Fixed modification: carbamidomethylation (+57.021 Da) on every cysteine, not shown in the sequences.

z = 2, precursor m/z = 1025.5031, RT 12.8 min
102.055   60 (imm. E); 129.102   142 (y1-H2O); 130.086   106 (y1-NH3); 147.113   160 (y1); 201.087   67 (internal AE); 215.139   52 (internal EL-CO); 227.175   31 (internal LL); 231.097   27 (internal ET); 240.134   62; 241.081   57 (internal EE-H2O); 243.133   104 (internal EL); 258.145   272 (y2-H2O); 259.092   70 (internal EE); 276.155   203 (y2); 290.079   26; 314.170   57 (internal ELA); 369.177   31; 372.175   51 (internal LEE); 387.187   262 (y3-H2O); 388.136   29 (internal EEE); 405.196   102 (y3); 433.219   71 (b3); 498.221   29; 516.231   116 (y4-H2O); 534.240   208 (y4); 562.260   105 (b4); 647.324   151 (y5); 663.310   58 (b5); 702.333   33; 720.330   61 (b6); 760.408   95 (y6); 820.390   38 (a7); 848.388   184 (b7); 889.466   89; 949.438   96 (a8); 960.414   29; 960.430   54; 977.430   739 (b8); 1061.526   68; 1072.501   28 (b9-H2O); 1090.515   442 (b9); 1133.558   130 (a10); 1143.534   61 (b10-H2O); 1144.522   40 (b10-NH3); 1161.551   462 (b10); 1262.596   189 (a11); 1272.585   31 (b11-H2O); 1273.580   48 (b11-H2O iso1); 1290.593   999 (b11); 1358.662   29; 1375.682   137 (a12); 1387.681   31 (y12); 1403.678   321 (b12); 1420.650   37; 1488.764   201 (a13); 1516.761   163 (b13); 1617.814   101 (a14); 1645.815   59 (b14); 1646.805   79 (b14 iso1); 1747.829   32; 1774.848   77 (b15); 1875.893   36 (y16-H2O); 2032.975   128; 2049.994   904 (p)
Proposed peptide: RFEETGQELAELLEEEK
Probability: 99%
Other contenders: none
Theoretical neutral mass: 2048.9902 Da
Mass error: +0.7 ppm
Backbone bonds with an ion: 14 of 16
Precursor neutral mass: 2048.992 Da

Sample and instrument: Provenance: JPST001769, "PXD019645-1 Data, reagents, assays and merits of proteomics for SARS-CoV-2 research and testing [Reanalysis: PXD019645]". The protein sample was treated with trypsin for digestion. Acquired on Orbitrap Fusion Lumos.